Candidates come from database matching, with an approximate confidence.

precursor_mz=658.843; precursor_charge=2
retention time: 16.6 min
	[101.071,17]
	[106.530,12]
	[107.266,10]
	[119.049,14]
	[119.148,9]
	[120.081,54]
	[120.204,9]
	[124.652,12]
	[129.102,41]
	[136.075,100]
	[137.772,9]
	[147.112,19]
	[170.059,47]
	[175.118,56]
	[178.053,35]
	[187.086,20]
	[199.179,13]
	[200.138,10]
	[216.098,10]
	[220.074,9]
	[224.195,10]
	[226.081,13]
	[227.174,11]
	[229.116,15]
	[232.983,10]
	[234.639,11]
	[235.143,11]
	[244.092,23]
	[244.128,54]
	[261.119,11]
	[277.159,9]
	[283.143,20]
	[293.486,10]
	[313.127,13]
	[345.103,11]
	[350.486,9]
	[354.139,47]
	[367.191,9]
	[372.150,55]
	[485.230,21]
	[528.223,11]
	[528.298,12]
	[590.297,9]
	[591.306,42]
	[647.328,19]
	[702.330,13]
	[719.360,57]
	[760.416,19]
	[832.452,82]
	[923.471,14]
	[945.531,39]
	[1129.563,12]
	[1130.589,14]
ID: (+27.99)-SQQLLQSTLDR (0.85); S(+27.99)QQLLQSTLDR (0.05)
The fragments leave the site open.
PTMs: formylation on the N-terminus
Calculated monoisotopic mass: 1315.6732 Da
Share of listed intensity explained: 39%
Backbone bonds with an ion: 6 of 10
Source protein: TPR repeat-containing protein DDB_G0287407 (DDB_G0287407, Q54KD0)
Protein positions: 459-469
Species: Dictyostelium discoideum
Measured neutral mass: 1315.671 Da
Residues the ladder does not order: S1-Q2, S7-D10
Peak identities (best match): 175.118 (y1), 591.306 (y5), 719.360 (y6), 832.452 (y7), 945.531 (y8), 244.092 (b2), 372.150 (b3), 485.230 (b4), 528.298 (y9-H2O²⁺), 226.081 (b2-H2O), 354.139 (b3-H2O), 216.098 (a2), 101.071 (Q immonium)

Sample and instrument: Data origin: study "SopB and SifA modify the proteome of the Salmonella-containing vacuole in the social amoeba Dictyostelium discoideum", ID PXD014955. The study's record names Dictyostelium discoideum and Salmonella enterica subsp. enterica serovar Typhimurium str. 14028S. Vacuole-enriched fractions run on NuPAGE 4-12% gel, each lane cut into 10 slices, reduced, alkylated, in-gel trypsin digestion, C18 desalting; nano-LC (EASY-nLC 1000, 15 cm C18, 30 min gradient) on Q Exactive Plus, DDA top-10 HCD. The sample: fraction: gel slice 1. The proteins underwent trypsin digestion. Fragmentation | HCD.